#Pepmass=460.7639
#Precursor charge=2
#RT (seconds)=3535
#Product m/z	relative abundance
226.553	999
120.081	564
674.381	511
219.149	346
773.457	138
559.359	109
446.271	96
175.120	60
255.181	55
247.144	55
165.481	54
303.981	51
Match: FVDLSLAR (confident)
PTMs: none
Formula: C42H69N11O12
Monoisotopic mass: 919.5127 Da
Precursor error: +0.6 ppm
Share of listed intensity explained: 62%
Backbone bonds with an ion: 5 of 7
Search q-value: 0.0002
Species: Fervidobacterium gondwanense
Neutral mass: 919.513 Da
Residues whose order the peaks leave open: S5-A7
Annotation: imm. F 120.081, y1 175.120, a2 219.149, b2 247.144, y4 446.271, y5 559.359, y6 674.381, y7 773.457

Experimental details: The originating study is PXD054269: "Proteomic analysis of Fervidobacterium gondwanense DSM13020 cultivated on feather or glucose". Origin (species): Fervidobacterium gondwanense DSM 13020. The sample: strain: DSM 13020; genome: CP126501. Enzyme used for proteolysis: trypsin. The instrument used was Orbitrap Exploris 480.